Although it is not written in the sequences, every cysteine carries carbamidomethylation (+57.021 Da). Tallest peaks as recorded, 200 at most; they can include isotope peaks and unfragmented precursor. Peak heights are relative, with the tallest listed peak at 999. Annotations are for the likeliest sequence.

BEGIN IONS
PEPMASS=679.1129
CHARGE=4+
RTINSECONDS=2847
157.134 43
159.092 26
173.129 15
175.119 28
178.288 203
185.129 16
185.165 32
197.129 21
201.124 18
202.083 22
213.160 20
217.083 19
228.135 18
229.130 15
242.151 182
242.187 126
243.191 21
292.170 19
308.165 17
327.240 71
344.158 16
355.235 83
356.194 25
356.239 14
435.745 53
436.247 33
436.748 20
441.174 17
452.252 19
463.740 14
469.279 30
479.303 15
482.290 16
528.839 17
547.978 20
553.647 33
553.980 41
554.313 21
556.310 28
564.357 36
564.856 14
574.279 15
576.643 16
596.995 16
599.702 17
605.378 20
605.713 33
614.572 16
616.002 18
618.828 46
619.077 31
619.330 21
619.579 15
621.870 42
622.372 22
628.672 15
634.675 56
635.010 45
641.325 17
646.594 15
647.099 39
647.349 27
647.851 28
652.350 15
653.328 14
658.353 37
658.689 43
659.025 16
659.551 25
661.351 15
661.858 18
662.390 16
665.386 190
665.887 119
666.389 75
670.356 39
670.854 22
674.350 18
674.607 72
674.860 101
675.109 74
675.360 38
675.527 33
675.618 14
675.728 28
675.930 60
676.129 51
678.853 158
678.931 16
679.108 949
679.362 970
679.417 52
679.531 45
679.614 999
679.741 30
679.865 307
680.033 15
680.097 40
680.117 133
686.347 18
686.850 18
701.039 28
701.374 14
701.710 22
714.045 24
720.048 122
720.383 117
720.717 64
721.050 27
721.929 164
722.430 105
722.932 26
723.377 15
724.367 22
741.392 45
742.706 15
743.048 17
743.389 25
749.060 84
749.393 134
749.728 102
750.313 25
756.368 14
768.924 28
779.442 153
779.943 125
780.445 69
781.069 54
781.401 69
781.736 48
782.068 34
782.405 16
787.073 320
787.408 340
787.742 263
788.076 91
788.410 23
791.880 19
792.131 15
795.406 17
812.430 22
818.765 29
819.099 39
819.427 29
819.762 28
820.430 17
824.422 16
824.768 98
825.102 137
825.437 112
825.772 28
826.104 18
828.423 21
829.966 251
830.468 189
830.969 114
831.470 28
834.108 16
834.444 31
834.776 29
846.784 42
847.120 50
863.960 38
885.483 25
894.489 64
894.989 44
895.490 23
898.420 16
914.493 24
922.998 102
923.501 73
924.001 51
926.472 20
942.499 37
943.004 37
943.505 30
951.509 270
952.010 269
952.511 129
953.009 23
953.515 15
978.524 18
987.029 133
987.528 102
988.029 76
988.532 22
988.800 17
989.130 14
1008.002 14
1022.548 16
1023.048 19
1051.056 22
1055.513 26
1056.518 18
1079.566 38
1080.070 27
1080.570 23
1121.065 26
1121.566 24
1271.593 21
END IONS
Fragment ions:
mz,ion
175.119,y1 +R
479.303,y8^2+
528.839,y9^2+ +V
564.357,y10^2+ +A
621.870,y11^2+ +D
665.386,y12^2+ +S
721.929,y13^2+ +L
779.442,y14^2+ +D
829.966,y15^2+ +T
553.647,y15^3+
894.489,y16^2+ +E
922.998,y17^2+ +G
951.509,y18^2+ +G
634.675,y18^3+
987.029,y19^2+ +A
658.353,y19^3+
1022.548,y20^2+ +A
1051.056,y21^2+ +G
701.039,y21^3+
1079.566,y22^2+ +G
720.048,y22^3+
749.060,y23^3+ +S
787.073,y24^3+ +N
824.768,y25^3+ +I
618.828,y25^4+
647.099,y26^4+ +L
661.351,y27^4+ +G
242.151,b3 +AGL
355.235,b4 +I
469.279,b5 +N
556.310,b6 +S
670.356,b8 +GG
741.392,b9 +A
812.430,b10 +A
926.472,b12 +GG
1055.513,b13 +E
1271.593,b15 +TD
885.483,y16-18^2+
914.493,y17-17^2+
942.499,y18-18^2+
978.524,y19-17^2+
452.252,b5-17
652.350,b8-18
653.328,b8-17
723.377,b9-18
724.367,b9-17
795.406,b10-17
327.240,a4
674.607,p-18^4+
674.860,p-17^4+
173.129,internal-LS-28
185.165,internal-VI-28
201.124,internal-LS
202.083,internal-NS
213.160,internal-VI
217.083,internal-TD
228.135,internal-IN
356.239,b4 M+1
553.980,y15^3+ M+1
554.313,y15^3+ M+2
564.856,y10^2+ M+1
619.077,y25^4+ M+1
619.330,y25^4+ M+2
619.579,y25^4+ M+3
622.372,y11^2+ M+1
635.010,y18^3+ M+1
647.349,y26^4+ M+1
658.689,y19^3+ M+1
659.025,y19^3+ M+2
665.887,y12^2+ M+1
666.389,y12^2+ M+2
675.109,p-17^4+ M+1
675.360,p-17^4+ M+2
701.374,y21^3+ M+1
701.710,y21^3+ M+2
720.383,y22^3+ M+1
720.717,y22^3+ M+2
721.050,y22^3+ M+3
722.430,y13^2+ M+1
722.932,y13^2+ M+2
749.393,y23^3+ M+1
749.728,y23^3+ M+2
779.943,y14^2+ M+1
780.445,y14^2+ M+2
787.408,y24^3+ M+1
787.742,y24^3+ M+2
788.076,y24^3+ M+3
825.102,y25^3+ M+1
825.437,y25^3+ M+2
825.772,y25^3+ M+3
830.468,y15^2+ M+1
830.969,y15^2+ M+2
831.470,y15^2+ M+3
894.989,y16^2+ M+1
895.490,y16^2+ M+2
923.501,y17^2+ M+1
924.001,y17^2+ M+2
943.004,y18-18^2+ M+1
943.505,y18-18^2+ M+2
952.010,y18^2+ M+1
952.511,y18^2+ M+2
953.009,y18^2+ M+3
987.528,y19^2+ M+1
988.029,y19^2+ M+2
988.532,y19^2+ M+3
1023.048,y20^2+ M+1
1056.518,b13 M+1
1080.070,y22^2+ M+1
1080.570,y22^2+ M+2
Top candidate: AGLINSGGAAGGETDLSDAVRTAVINKR 99%
Modified residues: none; Molecular formula: C112H193N37O41; Monoisotopic mass: 2712.4155 Da; Error: +2.6 ppm; Bonds covered: 21 of 27; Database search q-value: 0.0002

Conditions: The sample comes from Escherichia coli. Experimental condition: fraction: peptide SEC fraction 7. Digestion of the proteins employed trypsin. Data were collected with HCD fragmentation on Orbitrap Fusion Lumos.